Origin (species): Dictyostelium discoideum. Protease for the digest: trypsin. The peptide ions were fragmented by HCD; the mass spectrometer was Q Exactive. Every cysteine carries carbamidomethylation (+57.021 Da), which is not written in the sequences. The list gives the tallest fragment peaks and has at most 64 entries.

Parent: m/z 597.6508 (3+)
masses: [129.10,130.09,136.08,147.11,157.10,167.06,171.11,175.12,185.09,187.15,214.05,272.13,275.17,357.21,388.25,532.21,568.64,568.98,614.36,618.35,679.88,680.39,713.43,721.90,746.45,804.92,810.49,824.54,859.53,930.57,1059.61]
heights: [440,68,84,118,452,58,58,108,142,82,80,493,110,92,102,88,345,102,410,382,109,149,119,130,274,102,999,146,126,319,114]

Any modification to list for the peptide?
Yes, the peptide bears oxidation on M4.

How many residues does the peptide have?
Its length is 17 residues.

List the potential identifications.
SPTM(+15.99)ADIEALKTEIGAK
Chance of being right: 99%

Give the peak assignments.
147.11 y(1); 275.17 y(3); 388.25 y(4); 618.35 y(6); 746.45 y(7); 859.53 y(8); 930.57 y(9); 1059.61 y(10); 679.88 y(13)^2; 568.64 y(16)^3; 185.09 b(2); 129.10 y(1)-18; 130.09 y(1)-17; 157.10 a(2); 532.21 PTM(+15.99)AD internal